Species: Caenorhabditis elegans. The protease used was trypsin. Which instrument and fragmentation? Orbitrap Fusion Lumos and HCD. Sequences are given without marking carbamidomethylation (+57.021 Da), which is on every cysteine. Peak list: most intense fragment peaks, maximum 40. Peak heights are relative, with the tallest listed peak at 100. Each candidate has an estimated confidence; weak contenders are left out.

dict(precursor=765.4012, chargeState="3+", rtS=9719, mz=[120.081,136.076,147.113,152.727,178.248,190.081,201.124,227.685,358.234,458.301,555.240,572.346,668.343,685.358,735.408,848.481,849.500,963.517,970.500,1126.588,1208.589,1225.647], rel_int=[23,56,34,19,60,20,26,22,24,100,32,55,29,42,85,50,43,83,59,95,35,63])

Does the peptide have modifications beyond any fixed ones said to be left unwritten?
Nope.

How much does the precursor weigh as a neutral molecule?
It comes to 2293.182 Da, via (m/z − 1.00728) × 3.

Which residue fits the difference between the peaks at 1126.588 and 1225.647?
The separation is 99.059, consistent with valine (V) at residue mass 99.068.

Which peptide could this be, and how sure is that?
NTIENIGVEVVYDLYNPTIK
Reliability: 99%
Alternatives: none in contention

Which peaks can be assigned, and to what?
Y immonium = 136.076 | y1 = 147.113 | y4 = 458.301 | b5-NH3 = 555.240 | y5 = 572.346 | b6-NH3 = 668.343 | b6 = 685.358 | y6 = 735.408 | y7 = 848.481 | y8 = 963.517 | b9 = 970.500 | y9 = 1126.588 | y10 = 1225.647

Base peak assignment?
m/z: 458.301 | Ion: y4 | Description: the last 4 residues (PTIK), charge 1+

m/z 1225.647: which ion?
The ion at m/z 1225.647 is y10, corresponding to the last 10 residues (VYDLYNPTIK), charge 1+.

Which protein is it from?
Large ribosomal subunit protein bL19m (mrpl-19, Q95Y83), residues 127 to 146.